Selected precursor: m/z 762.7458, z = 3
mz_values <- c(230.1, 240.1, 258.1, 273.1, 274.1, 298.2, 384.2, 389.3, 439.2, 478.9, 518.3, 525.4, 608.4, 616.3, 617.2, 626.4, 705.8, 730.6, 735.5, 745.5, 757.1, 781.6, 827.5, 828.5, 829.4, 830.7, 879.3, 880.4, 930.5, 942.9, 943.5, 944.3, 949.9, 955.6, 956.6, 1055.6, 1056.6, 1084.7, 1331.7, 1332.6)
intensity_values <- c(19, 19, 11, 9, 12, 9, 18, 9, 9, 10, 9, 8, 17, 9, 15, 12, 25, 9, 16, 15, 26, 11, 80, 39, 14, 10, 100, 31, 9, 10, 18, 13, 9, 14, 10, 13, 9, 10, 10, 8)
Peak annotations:
ion	m/z
y3 +LEK	389.3
y4 +E	518.3
y5 +V	617.2
y7 +PL	827.5
y8 +K	955.6
y9 +E	1084.7
y10^2 +F	616.3
y14^2	830.7
y15^2 +P	879.3
y16^2 +K	942.9
y18^3 +TQ	705.8
b3 +GDT	274.1
b10	1055.6
b12 +FE	1331.7
b17^2	949.9
y2-H2O	258.1
b4-H2O	384.2
precursor-H2O^3	757.1
y7 iso1	828.5
y8 iso1	956.6
b10 iso1	1056.6
b12 iso1	1332.6
Candidate peptides:
* GDTQKPVTLDFEKPLVELEK - 99%
Chemical formula: C103H168N24O34; Theoretical neutral mass: 2285.2155 Da; Error: +0.0 ppm; Share of listed intensity explained: 65%; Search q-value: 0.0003; Precursor neutral mass: 2285.216 Da; Residues whose order the peaks leave open: G1-D2, V7-D10, P14-L15, L18-K20

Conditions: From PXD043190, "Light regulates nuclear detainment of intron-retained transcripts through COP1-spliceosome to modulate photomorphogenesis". Species sampled: Arabidopsis thaliana. Sample conditions: genotype: DCS5 overexpression (YFP tag); treatment: immunoprecipitation bait DCS5 (YFP tag). Digestion: trypsin. Note that the data were acquired on Orbitrap Fusion with HCD fragmentation. Low-resolution MS/MS; allow 0.5 m/z on fragment masses.